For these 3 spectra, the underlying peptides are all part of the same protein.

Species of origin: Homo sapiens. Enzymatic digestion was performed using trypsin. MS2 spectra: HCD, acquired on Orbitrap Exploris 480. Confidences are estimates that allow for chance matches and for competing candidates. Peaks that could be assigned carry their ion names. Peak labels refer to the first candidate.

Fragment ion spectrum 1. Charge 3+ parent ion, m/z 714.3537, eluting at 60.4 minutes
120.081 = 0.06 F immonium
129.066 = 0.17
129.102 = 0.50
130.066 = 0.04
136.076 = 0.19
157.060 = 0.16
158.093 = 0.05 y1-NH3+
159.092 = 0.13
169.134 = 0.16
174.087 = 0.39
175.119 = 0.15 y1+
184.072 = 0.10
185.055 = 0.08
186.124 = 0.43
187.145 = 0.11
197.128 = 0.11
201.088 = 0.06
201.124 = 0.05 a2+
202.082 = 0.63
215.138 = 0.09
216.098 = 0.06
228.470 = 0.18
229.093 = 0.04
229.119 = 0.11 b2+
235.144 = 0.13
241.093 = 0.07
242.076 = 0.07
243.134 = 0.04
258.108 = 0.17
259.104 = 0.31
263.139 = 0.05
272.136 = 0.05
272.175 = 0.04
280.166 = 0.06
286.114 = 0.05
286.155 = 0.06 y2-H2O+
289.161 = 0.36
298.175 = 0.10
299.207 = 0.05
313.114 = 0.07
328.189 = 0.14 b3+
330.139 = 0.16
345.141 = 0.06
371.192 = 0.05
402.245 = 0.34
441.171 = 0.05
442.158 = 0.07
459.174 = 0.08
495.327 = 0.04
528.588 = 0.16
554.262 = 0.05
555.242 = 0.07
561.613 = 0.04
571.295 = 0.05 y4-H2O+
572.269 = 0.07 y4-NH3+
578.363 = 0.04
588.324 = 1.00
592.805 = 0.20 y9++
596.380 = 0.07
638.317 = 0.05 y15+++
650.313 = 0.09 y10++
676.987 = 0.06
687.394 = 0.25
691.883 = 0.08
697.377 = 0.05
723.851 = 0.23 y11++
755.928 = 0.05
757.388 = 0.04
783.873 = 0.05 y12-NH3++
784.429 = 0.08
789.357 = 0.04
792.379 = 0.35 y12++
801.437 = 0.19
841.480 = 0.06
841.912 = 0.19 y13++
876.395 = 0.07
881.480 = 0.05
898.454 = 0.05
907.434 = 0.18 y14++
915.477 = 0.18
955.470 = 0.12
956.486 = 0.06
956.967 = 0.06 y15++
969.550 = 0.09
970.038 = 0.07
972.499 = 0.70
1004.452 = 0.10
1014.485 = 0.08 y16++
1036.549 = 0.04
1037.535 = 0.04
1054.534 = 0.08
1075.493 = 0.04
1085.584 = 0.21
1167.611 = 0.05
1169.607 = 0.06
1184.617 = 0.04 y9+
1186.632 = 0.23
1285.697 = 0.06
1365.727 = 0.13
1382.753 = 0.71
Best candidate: IDVMVHFDLPQQEERER [99%]

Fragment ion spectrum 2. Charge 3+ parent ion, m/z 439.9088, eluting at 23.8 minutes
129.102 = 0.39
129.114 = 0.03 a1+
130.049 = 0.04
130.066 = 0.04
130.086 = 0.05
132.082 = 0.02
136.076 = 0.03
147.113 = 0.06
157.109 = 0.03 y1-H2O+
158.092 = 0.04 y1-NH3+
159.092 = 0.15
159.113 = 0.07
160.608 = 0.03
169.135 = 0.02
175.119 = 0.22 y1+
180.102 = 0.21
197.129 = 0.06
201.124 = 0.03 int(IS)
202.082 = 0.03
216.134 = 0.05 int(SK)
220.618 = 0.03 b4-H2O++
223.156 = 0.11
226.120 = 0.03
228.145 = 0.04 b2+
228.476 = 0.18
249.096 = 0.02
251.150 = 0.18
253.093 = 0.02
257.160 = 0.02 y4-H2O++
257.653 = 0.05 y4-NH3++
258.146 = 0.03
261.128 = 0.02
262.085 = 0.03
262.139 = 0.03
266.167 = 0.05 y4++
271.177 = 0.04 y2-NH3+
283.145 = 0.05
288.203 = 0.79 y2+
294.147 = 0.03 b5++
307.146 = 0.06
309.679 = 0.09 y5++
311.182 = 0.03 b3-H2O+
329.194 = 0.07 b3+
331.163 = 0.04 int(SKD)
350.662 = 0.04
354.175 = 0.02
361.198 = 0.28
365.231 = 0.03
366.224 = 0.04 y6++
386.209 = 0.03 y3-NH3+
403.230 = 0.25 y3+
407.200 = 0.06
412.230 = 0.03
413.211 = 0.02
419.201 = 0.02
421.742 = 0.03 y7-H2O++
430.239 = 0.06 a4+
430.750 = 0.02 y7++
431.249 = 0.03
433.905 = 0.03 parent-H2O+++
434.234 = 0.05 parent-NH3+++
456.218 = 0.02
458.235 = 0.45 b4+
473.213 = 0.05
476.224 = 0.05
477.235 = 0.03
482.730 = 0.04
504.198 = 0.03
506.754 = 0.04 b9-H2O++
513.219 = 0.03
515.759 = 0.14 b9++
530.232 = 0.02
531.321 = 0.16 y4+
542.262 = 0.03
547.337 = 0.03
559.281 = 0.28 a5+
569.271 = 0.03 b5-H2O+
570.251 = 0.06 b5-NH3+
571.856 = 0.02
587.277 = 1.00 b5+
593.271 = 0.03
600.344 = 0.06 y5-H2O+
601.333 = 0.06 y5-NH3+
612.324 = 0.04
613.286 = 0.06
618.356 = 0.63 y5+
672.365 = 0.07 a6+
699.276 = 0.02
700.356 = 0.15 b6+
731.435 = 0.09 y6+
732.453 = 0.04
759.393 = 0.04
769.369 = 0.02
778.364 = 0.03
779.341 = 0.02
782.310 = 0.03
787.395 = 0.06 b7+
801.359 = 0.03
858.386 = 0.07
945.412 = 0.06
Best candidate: RATEEISKDLR [99%]
Probably mixed in: LM(+15.99)NSGTSHDWR, 3+, precursor 440.53. Ions: b2+ 261.13, y2+ 361.20, y3+ 476.22, y4+ 613.29, y6+ 801.36, y7+ 858.39, y8+ 945.41

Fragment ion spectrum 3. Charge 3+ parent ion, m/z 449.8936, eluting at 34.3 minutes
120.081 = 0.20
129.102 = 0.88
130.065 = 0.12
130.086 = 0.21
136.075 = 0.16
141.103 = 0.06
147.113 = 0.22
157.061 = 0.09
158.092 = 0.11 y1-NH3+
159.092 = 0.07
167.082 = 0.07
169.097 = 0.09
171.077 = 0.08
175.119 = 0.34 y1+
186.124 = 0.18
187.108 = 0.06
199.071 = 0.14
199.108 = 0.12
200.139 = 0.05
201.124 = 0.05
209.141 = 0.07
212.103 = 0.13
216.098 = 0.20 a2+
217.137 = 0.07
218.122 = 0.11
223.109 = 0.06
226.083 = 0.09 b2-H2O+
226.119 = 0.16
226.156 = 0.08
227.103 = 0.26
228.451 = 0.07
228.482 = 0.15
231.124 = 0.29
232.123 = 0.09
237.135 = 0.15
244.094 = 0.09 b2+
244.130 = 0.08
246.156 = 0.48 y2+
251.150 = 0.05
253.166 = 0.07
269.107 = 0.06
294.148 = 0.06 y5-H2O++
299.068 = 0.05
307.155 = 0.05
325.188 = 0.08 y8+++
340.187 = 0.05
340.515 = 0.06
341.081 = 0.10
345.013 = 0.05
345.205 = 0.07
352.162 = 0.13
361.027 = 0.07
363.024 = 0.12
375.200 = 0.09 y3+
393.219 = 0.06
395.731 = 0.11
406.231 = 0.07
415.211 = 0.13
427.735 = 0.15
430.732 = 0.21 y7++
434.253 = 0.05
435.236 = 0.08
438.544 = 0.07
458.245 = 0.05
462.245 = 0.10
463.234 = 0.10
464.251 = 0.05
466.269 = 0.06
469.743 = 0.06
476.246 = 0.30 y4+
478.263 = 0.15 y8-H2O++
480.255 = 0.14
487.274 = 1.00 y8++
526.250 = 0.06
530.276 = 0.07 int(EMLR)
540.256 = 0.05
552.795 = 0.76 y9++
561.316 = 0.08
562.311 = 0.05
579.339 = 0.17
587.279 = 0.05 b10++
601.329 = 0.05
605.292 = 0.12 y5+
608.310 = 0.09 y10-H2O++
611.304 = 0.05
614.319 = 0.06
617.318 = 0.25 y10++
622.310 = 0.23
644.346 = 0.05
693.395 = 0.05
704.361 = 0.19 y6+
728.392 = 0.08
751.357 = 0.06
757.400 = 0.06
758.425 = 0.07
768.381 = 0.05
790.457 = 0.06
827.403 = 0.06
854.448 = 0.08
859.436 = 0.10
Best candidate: NEMLRVETEAR [99%]

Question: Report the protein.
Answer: ATPase family AAA domain-containing protein 3B (ATAD3B, Q5T9A4).

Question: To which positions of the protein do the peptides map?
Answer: NEMLRVETEAR (184-194), RATEEISKDLR (420-430), IDVMVHFDLPQQEERER (467-483).

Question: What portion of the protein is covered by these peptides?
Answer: 39 of 648 residues (6%).